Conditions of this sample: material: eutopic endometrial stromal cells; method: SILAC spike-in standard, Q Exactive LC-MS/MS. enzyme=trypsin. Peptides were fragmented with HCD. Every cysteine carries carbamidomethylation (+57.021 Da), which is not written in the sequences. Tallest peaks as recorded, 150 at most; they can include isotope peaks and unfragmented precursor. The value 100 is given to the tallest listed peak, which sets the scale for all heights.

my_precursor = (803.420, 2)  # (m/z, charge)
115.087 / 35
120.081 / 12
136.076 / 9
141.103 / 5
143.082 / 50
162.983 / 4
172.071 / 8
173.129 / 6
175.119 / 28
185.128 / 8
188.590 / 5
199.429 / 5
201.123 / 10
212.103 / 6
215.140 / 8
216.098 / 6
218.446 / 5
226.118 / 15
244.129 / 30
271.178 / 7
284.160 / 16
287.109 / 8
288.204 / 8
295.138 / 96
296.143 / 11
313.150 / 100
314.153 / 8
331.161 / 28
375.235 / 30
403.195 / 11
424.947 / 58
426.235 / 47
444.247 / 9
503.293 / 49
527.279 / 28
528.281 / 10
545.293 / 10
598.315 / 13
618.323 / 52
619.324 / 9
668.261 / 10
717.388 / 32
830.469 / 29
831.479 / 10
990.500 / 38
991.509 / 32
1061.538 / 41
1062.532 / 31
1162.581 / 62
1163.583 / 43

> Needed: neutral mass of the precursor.
Computed: 1604.825 Da. Method: (m/z − 1.00728) × 2.

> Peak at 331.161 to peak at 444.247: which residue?
The gap equals 113.086 and corresponds to leucine or isoleucine (L/I), which has a residue mass of 113.084.

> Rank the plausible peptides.
[+43.0058]-VTSLTACLVDQSLR
Confidence: confident, 99%
Runners-up: none in contention

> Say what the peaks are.
115.087 a1
143.082 b1
173.129 internal-SL-CO
175.119 y1
201.123 internal-SL
215.140 internal-LT
216.098 internal-QS
226.118 b2-H2O
244.129 b2
271.178 y2-NH3
288.204 y2
313.150 b3-H2O
314.153 b3-H2O iso1
331.161 b3
375.235 y3
426.235 b4-H2O
444.247 b4
503.293 y4
527.279 b5-H2O
528.281 b5-H2O iso1
545.293 b5
598.315 b6-H2O
618.323 y5
619.324 y5 iso1
717.388 y6
830.469 y7
831.479 y7 iso1
990.500 y8
991.509 y8 iso1
1061.538 y9
1162.581 y10
1163.583 y10 iso1

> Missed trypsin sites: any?
Count: 0.

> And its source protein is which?
Thy-1 membrane glycoprotein (THY1, P04216), residues 22 to 35.

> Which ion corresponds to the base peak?
You are looking at b3-H2O at m/z 313.150, which corresponds to the first 3 residues (VTS), charge 1+ after loss of water.